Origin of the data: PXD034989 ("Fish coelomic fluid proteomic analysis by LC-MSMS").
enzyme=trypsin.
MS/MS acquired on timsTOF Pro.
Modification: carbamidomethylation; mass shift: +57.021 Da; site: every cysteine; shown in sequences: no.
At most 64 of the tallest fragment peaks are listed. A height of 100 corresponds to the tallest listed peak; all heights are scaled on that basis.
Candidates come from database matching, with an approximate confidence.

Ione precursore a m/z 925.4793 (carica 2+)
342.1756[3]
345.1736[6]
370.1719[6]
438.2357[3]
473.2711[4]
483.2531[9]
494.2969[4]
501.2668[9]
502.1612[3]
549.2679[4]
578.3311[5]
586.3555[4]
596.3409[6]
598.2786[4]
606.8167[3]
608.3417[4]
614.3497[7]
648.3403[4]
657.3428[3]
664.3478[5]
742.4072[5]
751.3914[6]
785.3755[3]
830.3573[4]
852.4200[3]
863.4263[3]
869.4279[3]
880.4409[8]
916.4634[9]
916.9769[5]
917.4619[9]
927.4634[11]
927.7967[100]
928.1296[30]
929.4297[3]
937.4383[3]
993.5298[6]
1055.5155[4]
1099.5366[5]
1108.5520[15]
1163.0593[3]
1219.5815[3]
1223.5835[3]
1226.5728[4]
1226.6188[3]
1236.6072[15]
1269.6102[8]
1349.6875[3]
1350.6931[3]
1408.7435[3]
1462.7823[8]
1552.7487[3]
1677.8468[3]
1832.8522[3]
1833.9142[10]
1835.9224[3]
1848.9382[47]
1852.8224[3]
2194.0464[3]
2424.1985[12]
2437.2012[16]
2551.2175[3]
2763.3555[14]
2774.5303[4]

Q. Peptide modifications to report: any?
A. None.

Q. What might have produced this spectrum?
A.
#1 GSGSVLLQDLEEQYAIK: 0.99

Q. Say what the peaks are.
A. 370.1719 b5-H2O, 473.2711 a6, 483.2531 b6-H2O, 494.2969 y4, 501.2668 b6, 586.3555 a7, 596.3409 b7-H2O, 614.3497 b7, 742.4072 b8, 751.3914 y6, 880.4409 y7, 916.4634 prec-H2O++, 916.9769 prec-NH3++, 993.5298 y8, 1108.5520 y9, 1219.5815 y10-NH3, 1236.6072 y10, 1349.6875 y11, 1350.6931 y11 13C, 1462.7823 y12

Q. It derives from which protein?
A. Apolipoprotein B-100-like (LOC109112646, A0A9R0BGJ3, Cyprinus carpio), residues 2096 to 2112.

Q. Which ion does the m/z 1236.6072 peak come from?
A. Peak m/z 1236.6072 -> y10: the last 10 residues (QDLEEQYAIK), charge 1+.

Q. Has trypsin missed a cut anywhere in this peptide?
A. Missed cleavages: none.

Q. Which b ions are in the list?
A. b6, b7 and b8.